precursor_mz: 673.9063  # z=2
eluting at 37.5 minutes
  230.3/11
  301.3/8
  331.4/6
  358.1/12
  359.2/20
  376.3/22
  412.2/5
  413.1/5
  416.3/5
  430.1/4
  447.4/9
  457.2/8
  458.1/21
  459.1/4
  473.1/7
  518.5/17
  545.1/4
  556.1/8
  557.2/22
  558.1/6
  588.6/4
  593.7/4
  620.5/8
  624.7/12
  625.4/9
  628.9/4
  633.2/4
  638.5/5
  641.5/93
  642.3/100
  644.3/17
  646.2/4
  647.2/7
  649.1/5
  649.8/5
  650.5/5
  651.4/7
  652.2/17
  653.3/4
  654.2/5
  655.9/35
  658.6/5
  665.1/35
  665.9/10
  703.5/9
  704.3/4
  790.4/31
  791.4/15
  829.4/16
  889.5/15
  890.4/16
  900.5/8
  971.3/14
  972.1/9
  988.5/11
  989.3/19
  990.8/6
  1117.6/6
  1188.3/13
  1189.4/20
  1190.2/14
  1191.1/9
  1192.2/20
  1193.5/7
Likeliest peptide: [TMT6plex]-Q[Deamidated]VVSGQAAK[TMT6plex]
Confidence: almost certain
PTMs: a TMT 6/10/11-plex tag on the N-terminus, deamidation on Q1 and a TMT 6/10/11-plex tag on K9 | Elemental formula: C53[13C]8H105N13[15N]2O18 | Monoisotopic mass: 1345.7971 Da | Matched intensity: 37% | Measured neutral mass: 1345.798 Da | Order not shown by the fragments: none
Fragment ions: y1 = 376.3 | y2 = 447.4 | y3 = 518.5 | y4 = 646.2 | y5 = 703.5 | y6 = 790.4 | y7 = 889.5 | y8 = 988.5 | b1 = 359.2 | b2 = 458.1 | b3 = 557.2 | b4 = 644.3 | b6 = 829.4 | b7 = 900.5 | b8 = 971.3 | y1-H2O = 358.1 | prec-H2O^2 = 665.1 | b2+i = 459.1 | b3+i = 558.1 | y5+i = 704.3 | y6+i = 791.4 | b8+i = 972.1

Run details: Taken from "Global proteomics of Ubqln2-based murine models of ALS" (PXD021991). Organisms in this study: Homo sapiens and Mus musculus. Conditions of this sample: material: hippocampus; tmt channels: Ubqln2 knockout and wild type littermates mixed; method: TMT10-plex SPS-MS3, Orbitrap Fusion; fraction: 8. The protein sample was treated with trypsin for digestion. The data were collected using CID fragmentation. Fragment tolerance: 0.5 m/z.